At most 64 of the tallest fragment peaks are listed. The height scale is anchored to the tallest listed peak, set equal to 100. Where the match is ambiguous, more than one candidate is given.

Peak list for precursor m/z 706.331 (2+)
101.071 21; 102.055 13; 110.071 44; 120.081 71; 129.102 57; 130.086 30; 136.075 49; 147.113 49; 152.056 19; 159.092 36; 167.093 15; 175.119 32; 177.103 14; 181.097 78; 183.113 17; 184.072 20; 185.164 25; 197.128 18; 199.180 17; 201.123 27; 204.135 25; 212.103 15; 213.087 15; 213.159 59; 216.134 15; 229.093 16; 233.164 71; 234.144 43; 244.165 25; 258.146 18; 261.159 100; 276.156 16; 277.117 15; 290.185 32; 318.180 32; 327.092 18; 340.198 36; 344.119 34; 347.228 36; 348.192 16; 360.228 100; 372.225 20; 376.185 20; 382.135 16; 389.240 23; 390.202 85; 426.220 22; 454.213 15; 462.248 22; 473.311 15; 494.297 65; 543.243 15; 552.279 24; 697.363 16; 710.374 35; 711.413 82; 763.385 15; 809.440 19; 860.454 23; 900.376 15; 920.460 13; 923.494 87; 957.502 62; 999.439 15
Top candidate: [+57.0215]-GNDMQVGTYIEK
Estimated probability: 70%
Competing matches: anything else, 30%
Assignments: 129.102 y1-H2O | 136.075 immonium Y | 147.113 y1 | 710.374 y6 | 344.119 b3 | 130.086 y1-NH3 | 389.240 y3 | 101.071 immonium Q | 809.440 y7 | 258.146 y2-H2O | 327.092 b3-NH3 | 276.156 y2 | 229.093 b2 | 102.055 immonium E

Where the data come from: This one is from Mus musculus. Experimental condition: genotype: wild type. Digest: trypsin. The fragmentation method was HCD, and the measurements were made on Q Exactive Plus.